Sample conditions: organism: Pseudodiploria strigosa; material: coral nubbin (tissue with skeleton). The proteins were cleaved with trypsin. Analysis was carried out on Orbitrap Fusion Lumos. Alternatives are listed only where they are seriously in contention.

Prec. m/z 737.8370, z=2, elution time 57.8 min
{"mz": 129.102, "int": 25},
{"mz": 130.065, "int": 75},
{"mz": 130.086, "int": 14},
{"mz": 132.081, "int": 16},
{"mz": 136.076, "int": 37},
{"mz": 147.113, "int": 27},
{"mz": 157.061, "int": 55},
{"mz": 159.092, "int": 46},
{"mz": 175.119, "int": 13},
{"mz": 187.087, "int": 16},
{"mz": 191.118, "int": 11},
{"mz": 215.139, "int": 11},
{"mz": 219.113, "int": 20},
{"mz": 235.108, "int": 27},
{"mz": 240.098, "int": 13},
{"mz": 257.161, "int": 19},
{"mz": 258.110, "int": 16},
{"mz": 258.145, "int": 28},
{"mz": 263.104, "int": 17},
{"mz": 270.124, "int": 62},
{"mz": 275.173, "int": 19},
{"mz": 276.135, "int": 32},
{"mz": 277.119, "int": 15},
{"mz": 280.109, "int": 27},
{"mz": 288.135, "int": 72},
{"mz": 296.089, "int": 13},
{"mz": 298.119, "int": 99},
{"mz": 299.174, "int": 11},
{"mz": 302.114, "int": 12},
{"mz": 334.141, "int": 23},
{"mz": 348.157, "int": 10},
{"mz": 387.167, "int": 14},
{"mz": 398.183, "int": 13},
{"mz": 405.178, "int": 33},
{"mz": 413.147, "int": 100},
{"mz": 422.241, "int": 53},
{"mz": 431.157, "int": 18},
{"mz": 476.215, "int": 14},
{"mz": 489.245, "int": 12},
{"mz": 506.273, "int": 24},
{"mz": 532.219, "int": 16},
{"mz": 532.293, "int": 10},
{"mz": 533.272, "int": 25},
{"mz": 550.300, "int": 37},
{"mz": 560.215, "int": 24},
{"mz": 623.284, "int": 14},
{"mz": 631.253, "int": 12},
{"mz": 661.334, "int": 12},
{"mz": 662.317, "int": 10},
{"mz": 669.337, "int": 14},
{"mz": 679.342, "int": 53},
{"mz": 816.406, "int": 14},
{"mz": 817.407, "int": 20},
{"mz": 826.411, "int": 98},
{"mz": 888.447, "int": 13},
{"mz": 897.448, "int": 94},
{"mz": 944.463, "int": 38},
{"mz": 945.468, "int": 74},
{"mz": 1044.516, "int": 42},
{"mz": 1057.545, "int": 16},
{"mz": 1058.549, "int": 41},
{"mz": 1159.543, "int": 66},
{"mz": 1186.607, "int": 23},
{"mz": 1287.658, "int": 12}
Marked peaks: b3-H2O (413.147), b2-H2O (298.119), y6 (826.411), y7 (897.448), a2 (288.135), y9 (1159.543), y5 (679.342), y3 (422.241), imm. W (159.092), y8 (1044.516), y4 (550.300), int FEQ (405.178), int QF (276.135), y2-NH3 (258.145), int DF-CO (235.108), y1 (147.113), y1-H2O (129.102), y4-NH3 (533.272), b4-H2O (560.215), int DFA (334.141), int FA (219.113), y2-H2O (257.161), y2 (275.173), b3 (431.157), int DF (263.104), int EQ (258.110), int FE (277.119), int FEQ-H2O (387.167), int AFEQ (476.215), y1-NH3 (130.086), int EQ-H2O (240.098), b5-H2O (631.253), y5-H2O (661.334), int WD (302.114), int FA-CO (191.118), int AFE (348.157), y4-H2O (532.293), y5-NH3 (662.317)
Peptide: EWDFAFEQFQK (prob. 0.99)
Formula: C71H91N15O20
Monoisotopic mass: 1473.6565 Da
Intensity explained: 65%
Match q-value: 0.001
Residues whose order the peaks leave open: E1-W2
Probable second peptide in the scan: WTQLGAFYPFSR [z=2] - y1 (175.119), y4 (506.273), y5 (669.337), y6 (816.406), y8 (944.463), y9 (1057.545)